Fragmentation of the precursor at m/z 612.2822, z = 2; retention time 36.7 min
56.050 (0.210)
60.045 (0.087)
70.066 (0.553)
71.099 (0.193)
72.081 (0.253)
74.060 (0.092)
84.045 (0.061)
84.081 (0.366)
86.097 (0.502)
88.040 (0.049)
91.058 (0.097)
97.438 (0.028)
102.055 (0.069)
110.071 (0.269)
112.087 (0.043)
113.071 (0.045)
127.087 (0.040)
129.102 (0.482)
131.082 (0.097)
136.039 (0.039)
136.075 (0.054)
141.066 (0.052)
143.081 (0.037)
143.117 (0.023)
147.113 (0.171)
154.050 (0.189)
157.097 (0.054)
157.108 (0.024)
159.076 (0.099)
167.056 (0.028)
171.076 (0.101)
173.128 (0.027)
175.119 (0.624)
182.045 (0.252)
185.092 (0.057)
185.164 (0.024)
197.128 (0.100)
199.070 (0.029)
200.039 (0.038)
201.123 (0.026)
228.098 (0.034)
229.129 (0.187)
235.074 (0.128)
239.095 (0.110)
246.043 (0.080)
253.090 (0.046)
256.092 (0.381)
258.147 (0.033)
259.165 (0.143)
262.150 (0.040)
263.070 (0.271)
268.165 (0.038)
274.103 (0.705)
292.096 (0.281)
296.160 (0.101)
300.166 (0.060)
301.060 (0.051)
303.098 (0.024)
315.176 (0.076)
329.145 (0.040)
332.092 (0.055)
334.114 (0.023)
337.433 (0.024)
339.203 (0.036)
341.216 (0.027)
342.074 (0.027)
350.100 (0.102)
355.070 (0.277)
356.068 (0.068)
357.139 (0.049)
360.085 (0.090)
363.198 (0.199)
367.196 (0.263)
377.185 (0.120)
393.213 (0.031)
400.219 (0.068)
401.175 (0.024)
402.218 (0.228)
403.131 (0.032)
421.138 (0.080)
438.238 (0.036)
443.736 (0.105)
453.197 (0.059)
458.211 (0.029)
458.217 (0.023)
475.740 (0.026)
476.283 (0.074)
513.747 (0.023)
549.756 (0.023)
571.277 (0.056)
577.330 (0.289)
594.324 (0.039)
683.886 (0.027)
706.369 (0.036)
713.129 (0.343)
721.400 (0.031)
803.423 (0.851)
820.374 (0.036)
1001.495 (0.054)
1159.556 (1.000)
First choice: ASDM[+15.9949]PETITSR
Chance of being right: 99%
Modifications: oxidation on M4
Elemental formula: C48H82N14O21S
Explained intensity: 42%
Bonds covered: 9 of 10
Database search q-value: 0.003
Species: Homo sapiens
Specificity: one end was not made by the enzyme
Order not fixed by the main ion series: A1-S2
Identified fragments: immonium S = 60.045, immonium P = 70.066, immonium T = 74.060, immonium E-H2O = 84.045, immonium L/I = 86.097, immonium D = 88.040, immonium E = 102.055, immonium R-NH3 = 112.087, a2 = 131.082, b2-H2O = 141.066, y1-H2O = 157.108, b2 = 159.076, y1 = 175.119, b3-H2O = 256.092, y2 = 262.150, b3 = 274.103, internal-SDM[+15.9949]-H2O = 332.092, internal-SDM[+15.9949] = 350.100, b4-CH4SO = 357.139, y3 = 363.198, y7-H2O^2+ = 393.213, y7^2+ = 402.218, b4-H2O = 403.131, b4 = 421.138, y8-CH4SO^2+ = 443.736, y8^2+ = 475.740, y4 = 476.283, y5 = 577.330, y6 = 706.369, y7 = 803.423, y9-CH4SO = 1001.495

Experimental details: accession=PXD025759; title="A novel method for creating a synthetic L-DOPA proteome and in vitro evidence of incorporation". The analysed material came from Homo sapiens. Conditions of this sample: strain: SH-SY5Y; material: cell lysate tryptic digest (pooled, untreated cells); treatment: tyrosinase conversion; dose: tyrosinase:peptide 1:1. The protease here was trypsin. Acquired on Q Exactive.